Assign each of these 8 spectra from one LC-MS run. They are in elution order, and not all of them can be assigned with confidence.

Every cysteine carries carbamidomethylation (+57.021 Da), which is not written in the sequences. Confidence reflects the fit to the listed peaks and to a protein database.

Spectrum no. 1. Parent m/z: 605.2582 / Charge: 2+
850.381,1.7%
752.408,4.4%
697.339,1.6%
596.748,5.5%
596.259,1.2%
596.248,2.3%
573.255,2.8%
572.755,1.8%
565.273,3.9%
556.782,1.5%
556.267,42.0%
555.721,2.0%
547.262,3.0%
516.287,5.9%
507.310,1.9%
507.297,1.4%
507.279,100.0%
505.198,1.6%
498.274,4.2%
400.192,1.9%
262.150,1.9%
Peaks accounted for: [(556.267, "parent-H3PO4++"), (596.748, "parent-NH3++"), (596.248, "parent-H2O++"), (555.721, "y9++"), (262.150, "y2"), (850.381, "b8-H3PO4"), (505.198, "y8++")]
Proposed sequence: VTVS[Phospho]RASS[Phospho]SR
P(correct): 35%
Competing matches: VTVSRAS[Phospho]S[Phospho]SR (25%); VTVS[Phospho]RAS[Phospho]SSR (20%); anything else (20%)
These differ only in where the modification sits.

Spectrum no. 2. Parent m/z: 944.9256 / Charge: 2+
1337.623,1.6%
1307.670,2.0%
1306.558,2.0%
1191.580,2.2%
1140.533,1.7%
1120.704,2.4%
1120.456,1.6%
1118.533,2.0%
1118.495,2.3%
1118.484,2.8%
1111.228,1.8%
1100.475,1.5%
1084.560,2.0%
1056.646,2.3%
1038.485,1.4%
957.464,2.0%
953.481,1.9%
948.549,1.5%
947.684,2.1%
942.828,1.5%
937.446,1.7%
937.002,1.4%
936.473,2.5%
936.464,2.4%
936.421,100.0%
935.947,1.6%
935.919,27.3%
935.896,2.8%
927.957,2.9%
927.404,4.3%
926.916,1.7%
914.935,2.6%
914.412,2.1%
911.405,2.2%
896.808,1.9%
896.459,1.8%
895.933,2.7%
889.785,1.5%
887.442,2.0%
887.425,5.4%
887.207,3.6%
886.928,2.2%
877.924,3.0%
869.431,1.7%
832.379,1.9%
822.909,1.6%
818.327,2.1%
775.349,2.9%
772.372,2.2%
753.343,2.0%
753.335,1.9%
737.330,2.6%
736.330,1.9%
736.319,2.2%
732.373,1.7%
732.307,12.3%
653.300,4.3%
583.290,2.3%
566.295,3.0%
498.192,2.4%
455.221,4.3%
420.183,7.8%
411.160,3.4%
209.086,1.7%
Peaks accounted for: [(936.421, "parent-NH3++"), (935.919, "parent-H2O++"), (732.307, "y6"), (653.300, "b7-NH3"), (455.221, "b5"), (411.160, "y3"), (1118.484, "y10"), (895.933, "parent-H3PO4++"), (498.192, "y4"), (583.290, "b6"), (1306.558, "y12"), (753.343, "b8-H2O"), (753.335, "y14++"), (832.379, "y16++"), (937.446, "b10-H2O"), (1140.533, "b12-NH3"), (1100.475, "y10-H2O"), (1038.485, "b11-H2O")]
Proposed sequence: QPASAQSTPSTTPHSS[Phospho]PK
P(correct): 80%
Competing matches: QPASAQSTPSTTPHS[Phospho]SPK (10%)
These differ only in where the modification sits.
Taxon: Homo sapiens

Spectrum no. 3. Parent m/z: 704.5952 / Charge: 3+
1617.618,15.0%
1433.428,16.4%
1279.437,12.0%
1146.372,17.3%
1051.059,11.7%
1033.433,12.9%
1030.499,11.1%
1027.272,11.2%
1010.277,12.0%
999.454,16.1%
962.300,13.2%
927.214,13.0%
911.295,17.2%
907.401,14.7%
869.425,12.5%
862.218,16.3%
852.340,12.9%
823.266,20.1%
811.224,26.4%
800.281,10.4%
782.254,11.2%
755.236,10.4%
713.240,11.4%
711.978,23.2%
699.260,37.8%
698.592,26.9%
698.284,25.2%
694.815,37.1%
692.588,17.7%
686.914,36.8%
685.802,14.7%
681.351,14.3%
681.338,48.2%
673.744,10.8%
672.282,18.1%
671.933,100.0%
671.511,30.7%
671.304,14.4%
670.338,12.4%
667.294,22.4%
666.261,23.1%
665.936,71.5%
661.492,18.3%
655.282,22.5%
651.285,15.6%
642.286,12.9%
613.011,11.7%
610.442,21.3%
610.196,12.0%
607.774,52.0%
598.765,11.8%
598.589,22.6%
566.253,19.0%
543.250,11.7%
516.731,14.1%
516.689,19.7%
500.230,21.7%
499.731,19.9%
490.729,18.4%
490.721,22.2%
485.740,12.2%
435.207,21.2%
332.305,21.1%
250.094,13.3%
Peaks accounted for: [(671.933, "parent-H3PO4+++"), (607.774, "b12++"), (681.338, "b7"), (698.592, "parent-H2O+++"), (500.230, "b10++ isotope"), (435.207, "b9++"), (499.731, "b10++"), (490.729, "b10-H2O++"), (651.285, "b13++"), (685.802, "b14-H3PO4++"), (642.286, "b13-H2O++"), (869.425, "b9"), (598.765, "b12-H2O++"), (543.250, "b11++"), (713.240, "y6-H3PO4"), (1027.272, "y8")]
Proposed sequence: RGGHSSVSTESESS[Phospho]SFHS[Phospho]S
P(correct): 30%
Competing matches: RGGHSSVSTESESS[Phospho]S[Phospho]FHSS (25%); RGGHSSVSTESESSS[Phospho]FHS[Phospho]S (15%); RGGHSSVSTESES[Phospho]SSFHS[Phospho]S (5%); anything else (25%)
These differ only in where the modification sits.

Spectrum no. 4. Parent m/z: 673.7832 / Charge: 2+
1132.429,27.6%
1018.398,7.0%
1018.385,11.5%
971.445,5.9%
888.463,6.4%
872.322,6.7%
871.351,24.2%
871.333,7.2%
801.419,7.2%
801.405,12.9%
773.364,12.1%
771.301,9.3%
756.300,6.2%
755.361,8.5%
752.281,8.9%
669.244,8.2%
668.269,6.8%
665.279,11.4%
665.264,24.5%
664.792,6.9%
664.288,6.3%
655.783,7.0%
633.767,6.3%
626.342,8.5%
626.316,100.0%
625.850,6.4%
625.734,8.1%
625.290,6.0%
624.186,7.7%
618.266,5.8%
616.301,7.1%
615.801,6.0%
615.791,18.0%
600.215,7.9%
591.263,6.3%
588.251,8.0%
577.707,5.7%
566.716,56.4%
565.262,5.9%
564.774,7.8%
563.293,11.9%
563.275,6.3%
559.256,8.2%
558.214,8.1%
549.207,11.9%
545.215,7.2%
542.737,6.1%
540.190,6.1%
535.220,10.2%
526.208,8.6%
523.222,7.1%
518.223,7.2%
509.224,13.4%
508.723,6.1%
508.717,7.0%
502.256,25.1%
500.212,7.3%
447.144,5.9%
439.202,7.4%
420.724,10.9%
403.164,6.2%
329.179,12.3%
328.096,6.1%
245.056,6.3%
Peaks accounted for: [(566.716, "y9++"), (1132.429, "y9"), (502.256, "y4"), (665.264, "parent-NH3++"), (871.351, "y7"), (329.179, "b3"), (773.364, "y7-H3PO4"), (1018.385, "y8"), (752.281, "y6-H2O"), (559.256, "b5-H2O"), (669.244, "y5"), (558.214, "y9-NH3++"), (664.792, "parent-H2O++")]
Proposed sequence: TLNM[Oxidation]TTS[Phospho]PEEK
P(correct): 90%
Mods: oxidation on M4 and phosphorylation on S7
Taxon: Homo sapiens
Residues the ladder does not order: T1-L2, P8-K11

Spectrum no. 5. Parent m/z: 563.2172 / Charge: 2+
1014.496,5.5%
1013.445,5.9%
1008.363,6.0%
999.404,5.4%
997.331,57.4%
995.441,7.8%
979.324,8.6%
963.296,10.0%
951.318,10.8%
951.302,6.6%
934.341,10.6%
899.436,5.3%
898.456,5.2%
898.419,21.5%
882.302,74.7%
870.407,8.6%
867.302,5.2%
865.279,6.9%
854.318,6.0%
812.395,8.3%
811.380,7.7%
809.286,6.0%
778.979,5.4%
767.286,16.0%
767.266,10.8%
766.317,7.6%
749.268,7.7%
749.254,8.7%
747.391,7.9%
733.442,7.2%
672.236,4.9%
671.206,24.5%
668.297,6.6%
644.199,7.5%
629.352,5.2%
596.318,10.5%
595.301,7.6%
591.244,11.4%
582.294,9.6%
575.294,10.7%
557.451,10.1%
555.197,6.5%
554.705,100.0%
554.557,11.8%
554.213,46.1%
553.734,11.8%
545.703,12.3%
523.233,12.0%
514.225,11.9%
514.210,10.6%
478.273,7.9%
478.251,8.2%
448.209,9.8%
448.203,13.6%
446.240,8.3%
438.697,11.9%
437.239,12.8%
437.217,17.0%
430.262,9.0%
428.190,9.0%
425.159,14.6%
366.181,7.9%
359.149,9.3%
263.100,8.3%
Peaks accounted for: [(554.705, "parent-NH3++"), (882.302, "y6"), (997.331, "y7"), (554.213, "parent-H2O++"), (671.206, "b5-H2O"), (437.217, "y3"), (767.286, "y5"), (514.225, "parent-H3PO4++"), (951.318, "b7"), (359.149, "b3"), (979.324, "y7-H2O"), (749.268, "y5-H2O"), (865.279, "y6-NH3")]
Proposed sequence: KDDSY[Phospho]FDR
P(correct): 95%
Mods: phosphorylation on Y5
Taxon: Homo sapiens
Residues the ladder does not order: S4-Y5, F6-D7

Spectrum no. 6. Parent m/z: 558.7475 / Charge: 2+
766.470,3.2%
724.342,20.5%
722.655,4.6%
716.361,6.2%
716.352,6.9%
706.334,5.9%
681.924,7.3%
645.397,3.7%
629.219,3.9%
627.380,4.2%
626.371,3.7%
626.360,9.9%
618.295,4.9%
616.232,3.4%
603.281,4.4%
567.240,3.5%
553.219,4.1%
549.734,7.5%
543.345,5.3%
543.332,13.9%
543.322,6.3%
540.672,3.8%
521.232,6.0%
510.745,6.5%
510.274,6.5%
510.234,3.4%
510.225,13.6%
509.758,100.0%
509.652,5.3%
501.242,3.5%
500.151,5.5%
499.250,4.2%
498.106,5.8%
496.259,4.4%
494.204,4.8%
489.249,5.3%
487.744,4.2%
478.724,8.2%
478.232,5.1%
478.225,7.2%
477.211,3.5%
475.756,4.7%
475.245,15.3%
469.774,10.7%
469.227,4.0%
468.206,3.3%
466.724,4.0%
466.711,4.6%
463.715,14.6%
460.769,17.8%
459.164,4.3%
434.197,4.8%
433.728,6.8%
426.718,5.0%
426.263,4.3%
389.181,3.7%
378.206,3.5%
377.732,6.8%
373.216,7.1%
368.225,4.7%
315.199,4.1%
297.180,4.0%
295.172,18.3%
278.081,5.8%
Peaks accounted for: [(509.758, "parent-H3PO4++"), (724.342, "y6"), (295.172, "b3-H3PO4"), (475.245, "y8++"), (626.360, "y6-H3PO4"), (549.734, "parent-H2O++"), (377.732, "y7-H3PO4++"), (543.322, "y5"), (706.334, "y6-H2O"), (426.718, "y7++"), (426.263, "y8-H3PO4++")]
Proposed sequence: S[Phospho]PKT[Phospho]PTGLR
P(correct): 95%
Mods: phosphorylation on S1 and phosphorylation on T4
Taxon: Homo sapiens
Residues the ladder does not order: P5-R9

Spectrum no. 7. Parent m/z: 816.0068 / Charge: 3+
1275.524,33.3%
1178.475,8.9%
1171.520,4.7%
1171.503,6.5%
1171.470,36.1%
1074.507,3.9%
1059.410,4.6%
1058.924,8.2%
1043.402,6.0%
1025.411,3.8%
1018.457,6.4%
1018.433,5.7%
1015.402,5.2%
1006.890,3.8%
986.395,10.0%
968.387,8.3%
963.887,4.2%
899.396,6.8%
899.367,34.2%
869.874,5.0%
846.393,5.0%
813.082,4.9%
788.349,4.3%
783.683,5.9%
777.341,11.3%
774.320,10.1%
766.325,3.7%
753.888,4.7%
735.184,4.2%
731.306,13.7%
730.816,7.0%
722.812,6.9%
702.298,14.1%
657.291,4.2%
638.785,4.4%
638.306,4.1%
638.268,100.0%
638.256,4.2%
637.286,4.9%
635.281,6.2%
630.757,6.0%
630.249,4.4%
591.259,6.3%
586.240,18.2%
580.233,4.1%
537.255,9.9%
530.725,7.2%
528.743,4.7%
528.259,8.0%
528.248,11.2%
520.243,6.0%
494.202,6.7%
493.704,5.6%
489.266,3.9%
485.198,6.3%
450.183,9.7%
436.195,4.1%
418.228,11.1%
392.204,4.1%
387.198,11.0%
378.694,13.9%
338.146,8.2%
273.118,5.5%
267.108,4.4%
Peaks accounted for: [(638.268, "y12++"), (1171.470, "b11"), (899.367, "b8"), (1275.524, "y12"), (586.240, "b11++"), (702.298, "y13++"), (418.228, "y4"), (774.320, "y15++"), (986.395, "b9"), (537.255, "b11-H3PO4++"), (450.183, "b8++"), (1178.475, "y11"), (968.387, "b9-H2O"), (338.146, "b3"), (730.816, "y14++"), (494.202, "b9++ isotope"), (591.259, "b6-H3PO4"), (1043.402, "b10"), (1018.433, "y10"), (493.704, "b9++"), (273.118, "SGQ internal"), (846.393, "y8"), (267.108, "b2"), (489.266, "y5"), (1025.411, "b10-H2O")]
Proposed sequence: HEAPSS[Phospho]PISGQPCGDDQNASPSK
P(correct): 70%
Competing matches: HEAPS[Phospho]SPISGQPCGDDQNASPSK (25%)
These differ only in where the modification sits.
Taxon: Homo sapiens

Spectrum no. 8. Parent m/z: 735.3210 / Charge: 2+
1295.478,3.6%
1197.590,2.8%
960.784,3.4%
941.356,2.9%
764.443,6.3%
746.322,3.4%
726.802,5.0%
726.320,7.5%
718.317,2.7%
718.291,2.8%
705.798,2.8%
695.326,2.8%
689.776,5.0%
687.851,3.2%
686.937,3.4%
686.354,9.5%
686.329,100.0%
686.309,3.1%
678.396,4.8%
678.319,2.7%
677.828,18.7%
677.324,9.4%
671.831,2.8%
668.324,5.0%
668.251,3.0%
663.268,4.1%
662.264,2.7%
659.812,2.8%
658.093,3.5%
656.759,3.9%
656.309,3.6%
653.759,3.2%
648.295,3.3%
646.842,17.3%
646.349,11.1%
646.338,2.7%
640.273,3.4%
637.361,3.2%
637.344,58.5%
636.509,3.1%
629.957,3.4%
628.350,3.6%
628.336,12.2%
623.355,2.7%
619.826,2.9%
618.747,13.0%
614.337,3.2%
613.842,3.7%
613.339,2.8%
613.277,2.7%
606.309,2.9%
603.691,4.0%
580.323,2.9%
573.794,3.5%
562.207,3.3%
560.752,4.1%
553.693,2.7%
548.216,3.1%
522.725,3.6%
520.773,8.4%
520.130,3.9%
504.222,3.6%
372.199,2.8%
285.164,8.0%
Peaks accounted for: [(686.329, "parent-H3PO4++"), (618.747, "b9++"), (285.164, "b2"), (726.320, "parent-H2O++"), (764.443, "y6"), (726.802, "parent-NH3++"), (562.207, "b8++"), (653.759, "b10-NH3++"), (372.199, "b3"), (613.277, "b10-H3PO4++"), (662.264, "b10++"), (553.693, "b8-NH3++")]
Proposed sequence: RQSS[Phospho]S[Phospho]RFNLSK
P(correct): 90%
Competing matches: RQS[Phospho]SS[Phospho]RFNLSK (5%)
These differ only in where the modification sits.
Mods: phosphorylation on S4 and phosphorylation on S5
Taxon: Homo sapiens
Residues the ladder does not order: R1-Q2, R6-N8

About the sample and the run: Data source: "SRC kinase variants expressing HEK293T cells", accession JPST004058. Derived from Homo sapiens. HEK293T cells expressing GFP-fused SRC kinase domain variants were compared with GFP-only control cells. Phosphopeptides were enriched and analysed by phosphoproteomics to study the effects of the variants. Experimental condition: strain: HEK293T; material: cell lysate; extract: TiO2 phosphopeptide enrichment. The digestion used trypsin.